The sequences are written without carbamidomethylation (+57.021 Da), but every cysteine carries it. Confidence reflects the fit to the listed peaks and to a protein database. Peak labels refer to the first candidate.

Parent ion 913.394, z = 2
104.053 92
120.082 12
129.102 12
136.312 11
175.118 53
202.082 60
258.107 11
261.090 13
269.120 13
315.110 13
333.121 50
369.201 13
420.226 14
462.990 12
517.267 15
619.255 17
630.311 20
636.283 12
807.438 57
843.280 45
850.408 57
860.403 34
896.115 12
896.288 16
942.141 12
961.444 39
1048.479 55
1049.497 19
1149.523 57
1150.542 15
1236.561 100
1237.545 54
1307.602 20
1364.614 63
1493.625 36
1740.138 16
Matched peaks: 175.118 (y1 +R) | 369.201 (y3 +GH) | 630.311 (y5 +NF) | 860.403 (y7 +TE) | 961.444 (y8 +T) | 1048.479 (y9 +S) | 1149.523 (y10 +T) | 1236.561 (y11 +S) | 1307.602 (y12 +A) | 1364.614 (y13 +G) | 202.082 (b2 +NS) | 333.121 (b3 +M) | 315.110 (b3-H2O) | 258.107 (int EGA) | 261.090 (int ME) | 104.053 (immonium M) | 120.082 (immonium F)
Putative peptide: NSMEGASTSTTENFGHR [0.99]
Monoisotopic mass: 1824.7697 Da
Bonds covered: 12 of 16
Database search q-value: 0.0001
Observed mass: 1824.773 Da

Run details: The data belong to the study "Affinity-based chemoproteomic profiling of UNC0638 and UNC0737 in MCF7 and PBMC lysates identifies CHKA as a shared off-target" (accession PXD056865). The sample is from Homo sapiens. Conditions of this sample: strain: peripheral blood mononuclear cells; material: whole cell lysate; extract: affinity pull-down on immobilised UNC0965 (biotinylated UNC0638). Proteins were proteolysed with trypsin. Spectra from Q Exactive. Peaks come from MaxQuant's processed lists, in which most multiply charged fragments are given as 1+.